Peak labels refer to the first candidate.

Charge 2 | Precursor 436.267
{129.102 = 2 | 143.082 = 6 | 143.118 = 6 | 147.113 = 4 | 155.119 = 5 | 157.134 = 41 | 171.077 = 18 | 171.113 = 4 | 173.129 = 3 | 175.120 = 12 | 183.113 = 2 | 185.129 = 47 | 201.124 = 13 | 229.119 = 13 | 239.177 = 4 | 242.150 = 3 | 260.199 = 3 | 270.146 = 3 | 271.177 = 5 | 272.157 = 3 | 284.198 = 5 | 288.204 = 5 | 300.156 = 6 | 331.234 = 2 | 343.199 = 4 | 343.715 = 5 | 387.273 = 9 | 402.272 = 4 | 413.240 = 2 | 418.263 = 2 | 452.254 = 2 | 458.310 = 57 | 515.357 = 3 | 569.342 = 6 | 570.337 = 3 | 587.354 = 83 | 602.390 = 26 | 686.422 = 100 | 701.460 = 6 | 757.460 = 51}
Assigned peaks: y1+ +K 147.113, y2+ +I 260.199, y3+ +A 331.234, y4+ +A 402.272, b2+ +SL 201.124, y1-H2O+ 129.102, b2-H2O+ 183.113, b5-H2O+ 452.254, a2+ 173.129
Putative peptide: SLAPTAAIK
Confidence in the match: 75%
Other contenders: DIAGIAALK (confidence 15%)
The evidence is split between these peptides.
Precursor neutral mass: 870.519 Da

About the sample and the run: Protease: trypsin. Measured on Orbitrap Fusion Lumos (HCD).